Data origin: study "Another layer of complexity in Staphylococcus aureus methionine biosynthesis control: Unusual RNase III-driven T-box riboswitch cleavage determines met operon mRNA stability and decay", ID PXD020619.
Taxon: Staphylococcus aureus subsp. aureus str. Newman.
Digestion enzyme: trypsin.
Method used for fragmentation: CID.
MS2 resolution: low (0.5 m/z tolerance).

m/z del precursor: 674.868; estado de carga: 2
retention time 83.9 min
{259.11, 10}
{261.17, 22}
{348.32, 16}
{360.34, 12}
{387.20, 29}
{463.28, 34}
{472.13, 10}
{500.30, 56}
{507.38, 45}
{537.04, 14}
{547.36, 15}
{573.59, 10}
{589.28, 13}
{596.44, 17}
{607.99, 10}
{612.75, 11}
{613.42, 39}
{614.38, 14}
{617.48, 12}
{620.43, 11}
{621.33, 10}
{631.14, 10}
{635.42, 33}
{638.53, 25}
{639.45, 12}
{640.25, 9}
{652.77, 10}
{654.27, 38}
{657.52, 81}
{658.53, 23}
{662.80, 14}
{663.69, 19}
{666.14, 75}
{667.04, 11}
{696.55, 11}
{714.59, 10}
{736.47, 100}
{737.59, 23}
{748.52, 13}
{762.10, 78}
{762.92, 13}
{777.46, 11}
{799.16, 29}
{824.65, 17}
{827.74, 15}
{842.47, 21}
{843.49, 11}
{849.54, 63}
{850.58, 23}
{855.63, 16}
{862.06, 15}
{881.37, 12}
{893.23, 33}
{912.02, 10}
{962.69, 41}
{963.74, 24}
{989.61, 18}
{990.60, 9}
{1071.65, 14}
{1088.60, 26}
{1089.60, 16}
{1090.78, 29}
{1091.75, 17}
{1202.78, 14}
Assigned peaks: 261.17: y2 +NK, 360.34: y3 +V, 507.38: y4 +F, 635.42: y5 +Q, 736.47: y6 +T, 849.54: y7 +L, 962.69: y8 +L, 1090.78: y9 +Q, 259.11: b2 +[Carbamidomethyl]-SN, 387.20: b3 +Q, 500.30: b4 +L, 613.42: b5 +L, 842.47: b7 +TQ, 989.61: b8 +F, 1088.60: b9 +V, 1202.78: b10 +N, 596.44: b5-NH3, 1071.65: b9-NH3, 666.14: parent-H2O 2+, 614.38: b5 isotope, 737.59: y6 isotope, 843.49: b7 isotope, 850.58: y7 isotope, 963.74: y8 isotope, 990.60: b8 isotope, 1089.60: b9 isotope, 1091.75: y9 isotope
Potential peptides:
1) [Carbamidomethyl]-SNQLLTQFVNK - 70%